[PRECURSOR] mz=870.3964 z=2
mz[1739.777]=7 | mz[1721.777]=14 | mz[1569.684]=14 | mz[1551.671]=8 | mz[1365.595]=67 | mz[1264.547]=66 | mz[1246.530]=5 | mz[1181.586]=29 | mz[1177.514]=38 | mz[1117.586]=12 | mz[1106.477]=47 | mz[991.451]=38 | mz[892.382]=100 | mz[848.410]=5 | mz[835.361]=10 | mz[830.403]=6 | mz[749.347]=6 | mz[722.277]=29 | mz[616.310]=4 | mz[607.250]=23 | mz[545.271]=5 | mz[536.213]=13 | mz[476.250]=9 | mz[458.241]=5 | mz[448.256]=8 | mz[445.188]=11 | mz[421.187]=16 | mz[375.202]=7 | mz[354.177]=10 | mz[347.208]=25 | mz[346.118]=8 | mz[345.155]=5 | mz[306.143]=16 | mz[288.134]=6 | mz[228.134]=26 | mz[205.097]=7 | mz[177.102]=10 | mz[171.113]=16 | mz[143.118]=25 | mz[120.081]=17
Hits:
1. GIGFTSADVGLDADNC(+57.02)K	almost certain
Formula: C72H114N20O28S
Matched intensity: 88%
Cleavages seen: 13 of 16
Precursor neutral mass: 1738.778 Da
Peak annotations:
mz[1739.777]=7 [unassigned] | mz[1721.777]=14 [unassigned] | mz[1569.684]=14 [y15] | mz[1551.671]=8 [y15-H2O] | mz[1365.595]=67 [y13] | mz[1264.547]=66 [y12] | mz[1246.530]=5 [y12-H2O] | mz[1181.586]=29 [unassigned] | mz[1177.514]=38 [y11] | mz[1117.586]=12 [unassigned] | mz[1106.477]=47 [y10] | mz[991.451]=38 [y9] | mz[892.382]=100 [y8] | mz[848.410]=5 [b9] | mz[835.361]=10 [y7] | mz[830.403]=6 [b9-H2O] | mz[749.347]=6 [b8] | mz[722.277]=29 [y6] | mz[616.310]=4 [b7-H2O] | mz[607.250]=23 [y5] | mz[545.271]=5 [b6-H2O] | mz[536.213]=13 [y4] | mz[476.250]=9 [b5] | mz[458.241]=5 [b5-H2O] | mz[448.256]=8 [a5] | mz[445.188]=11 [unassigned] | mz[421.187]=16 [y3] | mz[375.202]=7 [b4] | mz[354.177]=10 [unassigned] | mz[347.208]=25 [a4] | mz[346.118]=8 [unassigned] | mz[345.155]=5 [unassigned] | mz[306.143]=16 [internal-GFT] | mz[288.134]=6 [internal-GFT-H2O] | mz[228.134]=26 [b3] | mz[205.097]=7 [internal-GF] | mz[177.102]=10 [internal-GF-CO] | mz[171.113]=16 [b2] | mz[143.118]=25 [a2] | mz[120.081]=17 [imm(F)]

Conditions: Material from Nicotiana benthamiana was analysed. Digested with trypsin. Peaks come from MaxQuant's processed lists, in which most multiply charged fragments are given as 1+.